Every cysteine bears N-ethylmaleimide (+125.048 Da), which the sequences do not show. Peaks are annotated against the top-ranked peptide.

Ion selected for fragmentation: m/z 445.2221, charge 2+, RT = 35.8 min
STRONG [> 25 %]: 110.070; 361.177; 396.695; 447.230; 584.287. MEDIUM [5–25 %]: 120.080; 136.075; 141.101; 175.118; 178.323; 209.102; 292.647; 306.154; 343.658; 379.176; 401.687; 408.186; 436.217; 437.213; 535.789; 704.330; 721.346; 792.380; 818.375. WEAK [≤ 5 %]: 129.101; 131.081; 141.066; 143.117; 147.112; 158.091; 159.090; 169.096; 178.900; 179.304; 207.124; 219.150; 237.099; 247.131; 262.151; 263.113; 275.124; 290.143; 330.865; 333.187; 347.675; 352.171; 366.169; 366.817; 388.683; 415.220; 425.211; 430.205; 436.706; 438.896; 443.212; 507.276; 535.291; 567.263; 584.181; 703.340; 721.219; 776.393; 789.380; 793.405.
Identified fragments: {"175.118": "y1 +R", "262.151": "y2 +S", "333.187": "y3 +A", "447.230": "y4 +N", "584.287": "y5 +H", "292.647": "y5^2+", "721.346": "y6 +H", "361.177": "y6^2+", "792.380": "y7 +A", "396.695": "y7^2+", "169.096": "b2 +PA", "306.154": "b3 +H", "443.212": "b4 +H", "158.091": "y1-NH3", "430.205": "y4-NH3", "567.263": "y5-NH3", "703.340": "y6-H2O", "352.171": "y6-H2O^2+", "141.101": "a2", "415.220": "a4", "436.217": "precursor-H2O^2+", "436.706": "precursor-NH3^2+", "209.102": "int AH", "247.131": "int HH-CO", "275.124": "int HH", "110.070": "immonium H"}
Assignment: PAHHNASR
Probability: 0.99
Molecular formula: C36H56N16O11
Precursor mass error: -2.0 ppm
Share of listed intensity explained: 72%
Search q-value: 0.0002

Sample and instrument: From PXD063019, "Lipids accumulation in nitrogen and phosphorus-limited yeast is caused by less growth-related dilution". Species listed for the study: Yarrowia lipolytica and Rhodotorula toruloides. Digestion enzyme: trypsin. The technique used to fragment the peptides was HCD.